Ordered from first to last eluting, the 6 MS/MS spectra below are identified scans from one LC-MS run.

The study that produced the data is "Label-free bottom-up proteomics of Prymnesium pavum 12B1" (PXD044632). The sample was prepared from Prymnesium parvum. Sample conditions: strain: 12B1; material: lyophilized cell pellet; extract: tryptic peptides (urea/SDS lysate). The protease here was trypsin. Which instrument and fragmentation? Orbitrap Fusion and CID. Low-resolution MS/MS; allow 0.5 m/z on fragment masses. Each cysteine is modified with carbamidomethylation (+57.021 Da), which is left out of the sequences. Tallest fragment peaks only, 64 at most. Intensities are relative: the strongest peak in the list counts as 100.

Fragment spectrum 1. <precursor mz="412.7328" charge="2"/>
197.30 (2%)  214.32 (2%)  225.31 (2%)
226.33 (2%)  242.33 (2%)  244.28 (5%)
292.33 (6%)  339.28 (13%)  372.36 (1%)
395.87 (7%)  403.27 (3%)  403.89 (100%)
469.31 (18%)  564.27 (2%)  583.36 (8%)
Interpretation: QINPQPK, 0.99
Precursor error: -5.0 ppm
Share of listed intensity explained: 92%
Protein match: Large ribosomal subunit protein uL18 C-terminal eukaryotes domain-containing protein (AB1Y20_023237, A0AB34JFM4)
Position in protein: 263-269
Fragment matches:
m/z 214.32: a(2)
m/z 225.31: b(2)-NH3
m/z 242.33: b(2)
m/z 244.28: y(2)
m/z 292.33: y(5)^2
m/z 339.28: b(3)-NH3
m/z 372.36: y(3)
m/z 403.89: precursor-H2O^2
m/z 469.31: y(4)
m/z 564.27: b(5)-NH3
m/z 583.36: y(5)

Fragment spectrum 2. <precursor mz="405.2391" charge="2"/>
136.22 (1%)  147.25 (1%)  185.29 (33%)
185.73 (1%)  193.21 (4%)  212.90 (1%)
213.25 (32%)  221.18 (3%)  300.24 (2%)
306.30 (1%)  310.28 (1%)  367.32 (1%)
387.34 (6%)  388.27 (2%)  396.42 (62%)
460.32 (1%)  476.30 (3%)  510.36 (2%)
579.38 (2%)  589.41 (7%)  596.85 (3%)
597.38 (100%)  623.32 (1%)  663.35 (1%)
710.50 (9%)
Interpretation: VLSTVYK, 0.99
Precursor error: -7.2 ppm
Share of listed intensity explained: 84%
Protein match: Fructose-bisphosphate aldolase (AB1Y20_009812, A0AB34K5M0)
Position in protein: 242-248
Fragment matches:
m/z 185.29: a(2)
m/z 213.25: b(2)
m/z 396.42: precursor-H2O^2
m/z 510.36: y(4)
m/z 597.38: y(5)
m/z 710.50: y(6)

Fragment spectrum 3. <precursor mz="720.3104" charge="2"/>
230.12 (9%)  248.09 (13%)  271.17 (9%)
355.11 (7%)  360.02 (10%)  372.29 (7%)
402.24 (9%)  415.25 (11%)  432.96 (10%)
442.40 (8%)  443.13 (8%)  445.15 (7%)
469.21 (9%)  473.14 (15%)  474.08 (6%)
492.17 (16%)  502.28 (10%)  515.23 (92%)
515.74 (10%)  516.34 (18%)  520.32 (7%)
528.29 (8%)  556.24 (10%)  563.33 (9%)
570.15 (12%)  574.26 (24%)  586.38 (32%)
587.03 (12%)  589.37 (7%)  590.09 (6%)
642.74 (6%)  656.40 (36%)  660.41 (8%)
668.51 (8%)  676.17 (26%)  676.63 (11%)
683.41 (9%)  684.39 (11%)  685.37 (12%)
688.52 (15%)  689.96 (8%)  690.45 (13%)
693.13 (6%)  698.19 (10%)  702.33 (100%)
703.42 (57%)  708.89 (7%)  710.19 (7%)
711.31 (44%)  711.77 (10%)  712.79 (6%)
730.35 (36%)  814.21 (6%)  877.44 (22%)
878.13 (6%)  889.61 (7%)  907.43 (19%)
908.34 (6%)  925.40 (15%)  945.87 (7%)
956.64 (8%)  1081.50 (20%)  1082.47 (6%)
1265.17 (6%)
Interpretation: TGAEGFM[+15.9949]GSAPQDR, 0.99
Precursor error: -5.9 ppm
Share of listed intensity explained: 32%
Protein match: Ketoreductase domain-containing protein (AB1Y20_021256, A0AB34JL11)
Position in protein: 79-92
Fragment matches:
m/z 230.12: b(3)
m/z 515.23: y(4)
m/z 563.33: b(6)
m/z 586.38: y(5)
m/z 710.19: b(7)
m/z 711.31: precursor-H2O^2
m/z 730.35: y(7)
m/z 877.44: y(8)
m/z 907.43: b(10)-H2O
m/z 908.34: b(10)-H2O iso1
m/z 925.40: b(10)
m/z 1081.50: y(10)
m/z 1082.47: y(10) iso1

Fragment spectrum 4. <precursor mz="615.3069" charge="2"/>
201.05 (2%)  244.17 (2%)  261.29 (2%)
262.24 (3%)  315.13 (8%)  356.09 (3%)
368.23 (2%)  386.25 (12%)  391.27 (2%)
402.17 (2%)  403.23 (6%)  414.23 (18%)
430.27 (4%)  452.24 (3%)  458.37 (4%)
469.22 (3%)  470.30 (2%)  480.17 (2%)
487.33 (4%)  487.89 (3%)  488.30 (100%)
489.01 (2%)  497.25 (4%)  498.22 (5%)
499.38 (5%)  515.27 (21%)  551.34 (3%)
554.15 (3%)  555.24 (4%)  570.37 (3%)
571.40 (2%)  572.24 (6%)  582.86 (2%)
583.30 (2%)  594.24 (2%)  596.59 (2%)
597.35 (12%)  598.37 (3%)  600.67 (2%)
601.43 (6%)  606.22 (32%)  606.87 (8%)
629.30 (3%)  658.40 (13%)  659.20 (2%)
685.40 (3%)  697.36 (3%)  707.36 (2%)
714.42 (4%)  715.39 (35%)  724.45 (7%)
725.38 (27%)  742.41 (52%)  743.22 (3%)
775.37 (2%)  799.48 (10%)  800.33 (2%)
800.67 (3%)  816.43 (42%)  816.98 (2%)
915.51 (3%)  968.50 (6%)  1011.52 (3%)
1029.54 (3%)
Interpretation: AENVTGGIPESR, 0.99
Precursor error: -4.5 ppm
Share of listed intensity explained: 82%
Protein match: C3H1-type domain-containing protein (AB1Y20_014171, A0AB34IGE0)
Position in protein: 92-103
Fragment matches:
m/z 244.17: y(2)-H2O
m/z 262.24: y(2)
m/z 315.13: b(3)
m/z 386.25: a(4)
m/z 391.27: y(3)
m/z 414.23: b(4)
m/z 458.37: y(9)^2
m/z 487.33: a(5)
m/z 488.30: y(4)
m/z 497.25: b(5)-H2O
m/z 498.22: b(5)-NH3
m/z 515.27: b(5)
m/z 555.24: b(6)-NH3
m/z 572.24: b(6)
m/z 583.30: y(5)-H2O
m/z 601.43: y(5)
m/z 606.22: precursor-H2O^2
m/z 629.30: b(7)
m/z 658.40: y(6)
m/z 697.36: y(7)-H2O
m/z 714.42: a(8)
m/z 715.39: y(7)
m/z 724.45: b(8)-H2O
m/z 725.38: b(8)-NH3
m/z 742.41: b(8)
m/z 743.22: b(8) iso1
m/z 799.48: y(8)-NH3
m/z 800.33: y(8)-NH3 iso1
m/z 816.43: y(8)
m/z 915.51: y(9)
m/z 968.50: b(10)
m/z 1011.52: y(10)-H2O
m/z 1029.54: y(10)

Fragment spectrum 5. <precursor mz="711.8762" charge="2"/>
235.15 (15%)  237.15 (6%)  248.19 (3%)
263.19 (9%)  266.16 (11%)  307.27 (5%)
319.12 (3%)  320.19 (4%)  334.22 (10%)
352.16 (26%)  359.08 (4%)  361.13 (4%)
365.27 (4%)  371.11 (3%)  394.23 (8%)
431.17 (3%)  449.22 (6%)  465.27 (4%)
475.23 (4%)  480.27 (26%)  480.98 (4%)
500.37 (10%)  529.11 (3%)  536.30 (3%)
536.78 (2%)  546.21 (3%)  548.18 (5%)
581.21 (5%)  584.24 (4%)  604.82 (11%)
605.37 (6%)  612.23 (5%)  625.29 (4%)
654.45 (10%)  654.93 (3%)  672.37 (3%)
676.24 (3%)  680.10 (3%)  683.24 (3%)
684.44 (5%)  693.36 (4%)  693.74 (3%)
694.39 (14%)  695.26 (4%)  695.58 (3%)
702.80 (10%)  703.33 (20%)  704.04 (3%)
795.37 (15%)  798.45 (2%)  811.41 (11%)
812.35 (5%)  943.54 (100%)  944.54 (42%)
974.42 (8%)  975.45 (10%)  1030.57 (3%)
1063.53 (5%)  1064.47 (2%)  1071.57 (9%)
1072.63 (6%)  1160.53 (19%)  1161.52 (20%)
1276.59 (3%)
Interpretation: DVHKPQVMEALR, 0.98
Precursor error: -5.0 ppm
Share of listed intensity explained: 45%
Protein match: Ribosomal protein L10e/L16 domain-containing protein (AB1Y20_003909, A0AB34J8C3)
Position in protein: 142-153
Fragment matches:
m/z 334.22: b(3)-H2O
m/z 352.16: b(3)
m/z 359.08: y(3)
m/z 480.27: b(4)
m/z 536.30: y(9)^2
m/z 604.82: y(10)^2
m/z 654.45: y(11)^2
m/z 702.80: precursor-H2O^2
m/z 943.54: y(8)
m/z 944.54: y(8) iso1
m/z 1071.57: y(9)
m/z 1072.63: y(9) iso1

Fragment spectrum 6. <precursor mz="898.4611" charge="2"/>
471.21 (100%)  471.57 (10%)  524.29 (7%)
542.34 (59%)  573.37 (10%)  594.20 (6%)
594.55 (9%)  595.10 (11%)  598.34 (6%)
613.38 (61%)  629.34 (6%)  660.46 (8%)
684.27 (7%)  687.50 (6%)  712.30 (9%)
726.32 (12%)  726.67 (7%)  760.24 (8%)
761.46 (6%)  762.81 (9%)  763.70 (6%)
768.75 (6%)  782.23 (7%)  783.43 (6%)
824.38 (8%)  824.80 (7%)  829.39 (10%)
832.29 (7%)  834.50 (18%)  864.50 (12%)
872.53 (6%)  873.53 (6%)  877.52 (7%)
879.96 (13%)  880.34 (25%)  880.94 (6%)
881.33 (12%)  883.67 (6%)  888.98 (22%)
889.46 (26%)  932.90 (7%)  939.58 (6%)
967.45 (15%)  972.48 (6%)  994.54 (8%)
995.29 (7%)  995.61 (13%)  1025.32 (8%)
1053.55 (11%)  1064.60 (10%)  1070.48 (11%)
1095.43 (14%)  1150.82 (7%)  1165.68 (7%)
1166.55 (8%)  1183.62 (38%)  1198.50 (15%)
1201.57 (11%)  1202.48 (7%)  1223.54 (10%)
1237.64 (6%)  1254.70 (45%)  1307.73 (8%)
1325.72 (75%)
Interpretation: GAMGQQQQQLLAAPQAR, 0.99
Precursor error: -4.6 ppm
Share of listed intensity explained: 61%
Protein match: Association with the SNF1 complex (ASC) domain-containing protein (AB1Y20_016648, A0AB34IDC8)
Position in protein: 233-249
Fragment matches:
m/z 471.21: y(4)
m/z 524.29: y(5)-H2O
m/z 542.34: y(5)
m/z 573.37: b(6)
m/z 613.38: y(6)
m/z 684.27: b(7)-NH3
m/z 726.32: y(7)
m/z 829.39: b(8)
m/z 834.50: y(15)^2
m/z 889.46: precursor-H2O^2
m/z 939.58: b(9)-H2O
m/z 967.45: y(9)
m/z 1053.55: b(10)-NH3
m/z 1070.48: b(10)
m/z 1095.43: y(10)
m/z 1165.68: b(11)-H2O
m/z 1166.55: b(11)-NH3
m/z 1183.62: b(11)
m/z 1223.54: y(11)
m/z 1237.64: b(12)-NH3
m/z 1254.70: b(12)
m/z 1307.73: b(13)-H2O
m/z 1325.72: b(13)